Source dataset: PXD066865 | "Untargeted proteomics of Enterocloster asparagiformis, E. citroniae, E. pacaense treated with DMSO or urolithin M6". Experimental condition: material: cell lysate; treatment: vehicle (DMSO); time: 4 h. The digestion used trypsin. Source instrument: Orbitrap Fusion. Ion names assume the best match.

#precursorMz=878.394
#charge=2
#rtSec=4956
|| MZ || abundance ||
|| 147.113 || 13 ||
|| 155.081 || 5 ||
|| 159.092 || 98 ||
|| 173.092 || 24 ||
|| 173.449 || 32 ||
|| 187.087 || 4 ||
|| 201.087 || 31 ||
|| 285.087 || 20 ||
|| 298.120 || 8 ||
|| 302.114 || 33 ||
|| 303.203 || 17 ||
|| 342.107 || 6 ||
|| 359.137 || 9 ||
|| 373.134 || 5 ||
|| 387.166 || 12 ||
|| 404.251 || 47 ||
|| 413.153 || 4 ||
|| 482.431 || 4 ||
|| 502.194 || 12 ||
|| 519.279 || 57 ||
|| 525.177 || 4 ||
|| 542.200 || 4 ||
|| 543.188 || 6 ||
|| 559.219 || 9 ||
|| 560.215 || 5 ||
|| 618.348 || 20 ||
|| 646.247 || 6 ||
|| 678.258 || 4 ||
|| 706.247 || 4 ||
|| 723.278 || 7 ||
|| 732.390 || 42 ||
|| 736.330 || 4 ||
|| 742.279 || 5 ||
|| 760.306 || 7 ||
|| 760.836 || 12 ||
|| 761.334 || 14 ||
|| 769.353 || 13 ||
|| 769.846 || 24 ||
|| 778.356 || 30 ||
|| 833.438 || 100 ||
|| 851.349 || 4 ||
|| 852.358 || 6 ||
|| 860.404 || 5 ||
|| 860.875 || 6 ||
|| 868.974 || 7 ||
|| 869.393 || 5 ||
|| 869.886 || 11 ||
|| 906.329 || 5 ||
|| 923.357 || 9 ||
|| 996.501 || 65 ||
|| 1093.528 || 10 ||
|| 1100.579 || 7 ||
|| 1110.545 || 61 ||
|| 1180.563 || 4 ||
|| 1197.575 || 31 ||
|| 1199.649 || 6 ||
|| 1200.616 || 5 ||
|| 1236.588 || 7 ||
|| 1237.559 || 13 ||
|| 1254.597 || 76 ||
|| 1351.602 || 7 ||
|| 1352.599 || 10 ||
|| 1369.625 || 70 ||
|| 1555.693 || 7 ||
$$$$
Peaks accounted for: y1 147.113 | Imm-W 159.092 | a2 173.092 | b2 201.087 | int WN[Deamidated] 302.114 | y3 303.203 | int WN[Deamidated]G 359.137 | b3 387.166 | y4 404.251 | b4 502.194 | y5 519.279 | b5 559.219 | y6 618.348 | b6 646.247 | y7 732.390 | b7-H2O 742.279 | y14-H2O²⁺ 769.353 | y14-NH3²⁺ 769.846 | y14²⁺ 778.356 | y8 833.438 | prec-H2O²⁺ 869.393 | prec-NH3²⁺ 869.886 | b8-NH3 906.329 | b8 923.357 | y9 996.501 | y10-NH3 1093.528 | y10 1110.545 | y11 1197.575 | y12-H2O 1236.588 | y12 1254.597 | y13-NH3 1352.599 | y13 1369.625 | y14 1555.693
Match: AEWN[Deamidated]GSNYTNVDTGVK
Conf.: 99%
Formula: C75H110N20O29
Calculated mass: 1754.7748 Da
Explained intensity: 81%
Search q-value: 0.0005
From protein: DUF3798 domain-containing protein (CLOSTASPAR_02143, C0CYR6)
Protein positions: 213-228
Organism: [Clostridium] asparagiforme